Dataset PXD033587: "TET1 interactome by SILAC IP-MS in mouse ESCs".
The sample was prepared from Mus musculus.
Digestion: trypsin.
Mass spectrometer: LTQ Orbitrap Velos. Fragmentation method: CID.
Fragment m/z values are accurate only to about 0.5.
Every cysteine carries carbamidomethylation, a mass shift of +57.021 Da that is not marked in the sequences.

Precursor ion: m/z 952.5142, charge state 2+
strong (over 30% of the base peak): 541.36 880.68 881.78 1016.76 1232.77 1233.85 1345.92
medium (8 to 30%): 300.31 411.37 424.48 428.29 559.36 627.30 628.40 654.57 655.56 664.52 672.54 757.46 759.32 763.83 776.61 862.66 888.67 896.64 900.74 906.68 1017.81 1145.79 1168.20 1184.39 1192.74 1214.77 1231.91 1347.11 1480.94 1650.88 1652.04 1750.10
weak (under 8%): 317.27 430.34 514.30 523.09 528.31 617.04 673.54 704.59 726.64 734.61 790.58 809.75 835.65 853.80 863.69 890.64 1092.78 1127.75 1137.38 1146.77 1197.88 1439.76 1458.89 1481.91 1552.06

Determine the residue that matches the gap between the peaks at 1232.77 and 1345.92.
Observed difference: 113.15. Matching residue: leucine or isoleucine (L/I). Residue mass: 113.08.

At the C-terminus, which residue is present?
That is lysine (K).

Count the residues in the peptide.
Number of residues: 17.

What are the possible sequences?
EGMQLISEK[Label:13C(6)15N(2)]PETEAVVK[Label:13C(6)15N(2)]
Estimated probability: 0.99

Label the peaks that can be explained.
y4 424.48
y6 654.57
y8 880.68
y9 1016.76
y10 1145.79
y11 1232.77
y12 1345.92
y13 1458.89
b5 559.36
b6 672.54
b13 1480.94
b14 1552.06
b14²⁺ 776.61
b15 1650.88
b16 1750.10
y8-H2O 862.66
y10-H2O 1127.75
y11-H2O 1214.77
y12-H2O²⁺ 664.52
b3-H2O 300.31
b4-H2O 428.29
b5-H2O 541.36
b6-NH3 655.56
y8 13C 881.78
y9 13C 1017.81
y10 13C 1146.77
y11 13C 1233.85
y12 13C 1347.11
b13 13C 1481.91
b15 13C 1652.04

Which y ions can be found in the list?
y4, y6, y8, y9, y10, y11, y12 and y13.

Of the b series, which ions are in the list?
b5, b6, b13, b14, b15 and b16.